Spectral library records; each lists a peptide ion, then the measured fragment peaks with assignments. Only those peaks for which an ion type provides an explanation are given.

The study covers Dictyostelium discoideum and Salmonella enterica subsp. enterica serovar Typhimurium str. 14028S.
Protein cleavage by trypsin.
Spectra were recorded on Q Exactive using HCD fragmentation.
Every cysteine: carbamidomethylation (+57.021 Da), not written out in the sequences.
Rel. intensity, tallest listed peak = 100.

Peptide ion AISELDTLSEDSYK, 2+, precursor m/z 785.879
129.102=13 = y1-H2O | 130.086=5 = y1-NH3 | 136.075=5 = imm Y | 147.112=9 = y1 | 157.133=100 = a2 | 183.111=2 = IS-H2O internal |
185.128=49 = b2 | 189.086=17 = SE-CO internal | 199.071=5 = SE-H2O internal | 201.124=3 = IS internal | 217.081=40 = SE internal | 229.118=4 = LD internal |
254.149=12 = b3-H2O | 272.159=13 = b3 | 310.173=3 = y2 | 312.154=12 = ISE-H2O internal | 330.164=22 = ISE internal | 340.147=8 = ELD-H2O internal |
358.157=3 = ELD internal | 383.190=19 = b4-H2O | 397.205=13 = y3 | 401.201=15 = b4 | 445.188=10 = SELD internal | 512.232=14 = y4 |
641.276=6 = y5 | 728.308=49 = y6 | 730.364=3 = b7 | 841.390=28 = y7 | 942.435=25 = y8 | 1039.447=11 = y9-H2O |
1057.467=63 = y9 | 1170.547=37 = y10 | 1299.571=9 = y11 | 1368.611=5 = y12-H2O | 1386.625=40 = y12
Estimated probability: 99%

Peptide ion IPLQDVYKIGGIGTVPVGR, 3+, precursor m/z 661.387
101.071=29 = imm Q | 136.075=51 = imm Y | 175.118=33 = y1 | 183.148=100 = a2 | 211.143=68 = b2 | 228.133=14 = IGG internal |
339.201=32 = PLQ internal | 428.260=87 = y4 | 454.227=25 = PLQD internal | 527.326=15 = y5 | 553.298=25 = PLQDV internal | 623.686=24 = y18^3 |
628.369=17 = y6 | 685.396=78 = y7 | 765.929=14 = y15^2 | 821.439=18 = y16-NH3^2 | 829.962=41 = y16^2 | 855.495=18 = y9 |
886.504=24 = y17^2 | 912.520=96 = y10 | 1025.609=50 = y11
Estimated probability: 99%

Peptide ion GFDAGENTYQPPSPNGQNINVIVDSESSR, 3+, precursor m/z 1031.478
101.071=1 = imm Q | 120.081=2 = imm F | 136.075=1 = imm Y | 175.118=3 = y1 | 216.097=2 = NT internal | 282.143=4 = PPS internal |
301.113=2 = GEN internal | 320.122=2 = b3 | 349.182=6 = y3 | 565.254=17 = y5 | 680.279=11 = y6 | 774.293=1 = b8-H2O |
775.284=2 = b8-NH3 | 779.349=14 = y7 | 792.307=1 = b8 | 856.411=2 = y16-NH3^2 | 864.921=8 = y16^2 | 865.428=10 = y16^2 13C |
892.436=15 = y8 | 908.443=2 = y17^2 | 937.370=2 = b9-H2O | 938.347=5 = b9-NH3 | 956.967=5 = y18^2 | 991.503=10 = y9 |
996.473=6 = y19-H2O^2 | 996.985=12 = y19-NH3^2 | 1005.495=100 = y19^2 | 1060.514=2 = y20-H2O^2 | 1065.407=6 = b10-H2O | 1066.404=7 = b10-NH3 |
1083.420=5 = b10 | 1105.551=15 = y10 | 1332.664=2 = y12
Estimated probability: 99%

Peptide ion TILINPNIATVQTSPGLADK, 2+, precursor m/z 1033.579
147.112=4 = y1 | 187.143=43 = a2 | 199.180=14 = IL-CO internal | 212.103=23 = NP internal | 215.138=98 = b2 | 227.175=20 = IL internal |
228.133=9 = IN internal | 262.139=10 = y2 | 310.211=4 = b3-H2O | 325.186=15 = INP internal | 328.222=100 = b3 | 329.180=9 = TVQ internal |
333.174=10 = y3 | 341.217=19 = LIN internal | 396.222=5 = PNIA internal | 439.227=9 = INPN internal | 441.307=17 = b4 | 454.229=5 = PGLAD internal |
497.268=4 = PNIAT internal | 537.334=4 = b5-H2O | 555.350=3 = b5 | 596.334=4 = PNIATV internal | 600.333=56 = y6 | 687.363=24 = y7 |
747.392=4 = y15-H2O^2 | 756.397=14 = y15^2 | 788.409=24 = y8 | 898.450=5 = y9-H2O | 899.434=15 = y9-NH3 | 916.474=24 = y9 |
1015.523=14 = y10 | 1116.582=36 = y11 | 1187.621=50 = y12 | 1300.686=11 = y13 | 1414.732=8 = y14 | 1511.797=76 = y15 |
1608.803=3 = y16-NH3 | 1625.862=23 = y16 | 1738.933=3 = y17
Estimated probability: 99%